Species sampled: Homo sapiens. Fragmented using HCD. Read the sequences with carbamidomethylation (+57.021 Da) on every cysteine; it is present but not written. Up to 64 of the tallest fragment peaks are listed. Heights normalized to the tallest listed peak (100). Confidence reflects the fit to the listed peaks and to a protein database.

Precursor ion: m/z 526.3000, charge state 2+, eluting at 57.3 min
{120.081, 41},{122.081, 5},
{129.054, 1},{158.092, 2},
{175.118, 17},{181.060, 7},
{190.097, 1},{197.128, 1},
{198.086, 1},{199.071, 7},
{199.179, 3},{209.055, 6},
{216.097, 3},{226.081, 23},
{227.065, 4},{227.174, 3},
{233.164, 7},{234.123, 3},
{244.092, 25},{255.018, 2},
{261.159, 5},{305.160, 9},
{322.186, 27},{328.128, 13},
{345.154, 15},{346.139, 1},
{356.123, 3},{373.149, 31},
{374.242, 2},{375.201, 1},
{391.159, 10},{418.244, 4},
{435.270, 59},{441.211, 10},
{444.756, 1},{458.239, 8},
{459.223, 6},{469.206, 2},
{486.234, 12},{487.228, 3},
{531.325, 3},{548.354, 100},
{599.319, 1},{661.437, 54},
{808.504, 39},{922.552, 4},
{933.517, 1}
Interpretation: ENFLLLFR
Match confidence: 0.99
PTMs: none | Neutral mass: 1050.585 Da | Order taken from the database: none
Peak labels: 120.081 (immonium F) | 158.092 (y1-NH3+) | 175.118 (y1+) | 199.179 (int LL-CO) | 216.097 (a2+) | 226.081 (b2-H2O+) | 227.065 (b2-NH3+) | 227.174 (int LL) | 233.164 (int FL-CO) | 244.092 (b2+) | 261.159 (int FL) | 305.160 (y2-NH3+) | 322.186 (y2+) | 373.149 (b3-H2O+) | 374.242 (int FLL) | 375.201 (int NFL) | 391.159 (b3+) | 418.244 (y3-NH3+) | 435.270 (y3+) | 486.234 (b4-H2O+) | 531.325 (y4-NH3+) | 548.354 (y4+) | 599.319 (b5-H2O+) | 661.437 (y5+) | 808.504 (y6+) | 922.552 (y7+)